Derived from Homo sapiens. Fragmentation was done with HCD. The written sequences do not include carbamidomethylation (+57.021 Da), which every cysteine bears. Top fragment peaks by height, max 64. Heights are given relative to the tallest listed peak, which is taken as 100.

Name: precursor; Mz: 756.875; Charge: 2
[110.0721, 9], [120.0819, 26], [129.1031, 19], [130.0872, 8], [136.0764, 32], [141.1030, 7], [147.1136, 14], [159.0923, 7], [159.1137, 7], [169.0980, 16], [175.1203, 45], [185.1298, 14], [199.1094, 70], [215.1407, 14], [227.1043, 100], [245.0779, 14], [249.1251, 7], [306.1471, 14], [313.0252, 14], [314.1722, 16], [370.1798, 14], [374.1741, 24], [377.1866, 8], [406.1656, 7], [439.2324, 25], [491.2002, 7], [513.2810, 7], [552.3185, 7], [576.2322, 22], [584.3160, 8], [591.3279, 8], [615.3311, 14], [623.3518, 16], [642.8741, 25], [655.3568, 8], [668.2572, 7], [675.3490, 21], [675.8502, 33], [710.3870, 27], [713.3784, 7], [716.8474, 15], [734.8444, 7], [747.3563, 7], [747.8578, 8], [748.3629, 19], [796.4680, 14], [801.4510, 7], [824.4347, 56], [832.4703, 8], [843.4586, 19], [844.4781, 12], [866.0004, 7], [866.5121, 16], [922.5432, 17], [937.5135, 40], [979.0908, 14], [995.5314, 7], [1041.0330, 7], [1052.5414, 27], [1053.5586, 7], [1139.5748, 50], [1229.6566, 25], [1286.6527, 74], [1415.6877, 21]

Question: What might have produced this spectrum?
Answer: PEFSDLNSAITYR (99%)

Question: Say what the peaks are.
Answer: 227.1043 [b2], 1286.6527 [y11], 199.1094 [a2], 824.4347 [y7], 1139.5748 [y10], 175.1203 [y1], 937.5135 [y8], 136.0764 [Y immonium], 1052.5414 [y9], 710.3870 [y6], 120.0819 [F immonium], 439.2324 [y3], 374.1741 [b3], 576.2322 [b5], 1415.6877 [y12], 748.3629 [parent-17^2+], 623.3518 [y5], 215.1407 [internal-IT], 185.1298 [internal-AI], 552.3185 [y4]

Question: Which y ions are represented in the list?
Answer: y1, y3, y4, y5, y6, y7, y8, y9, y10, y11 and y12.

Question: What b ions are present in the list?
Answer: b2, b3 and b5.

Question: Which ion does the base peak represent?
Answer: At m/z 227.1043 the ion is b2, which denotes the first 2 residues (PE), charge 1+.

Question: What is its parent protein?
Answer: Cadherin-related family member 5 (CDHR5, Q9HBB8), residues 390 to 402.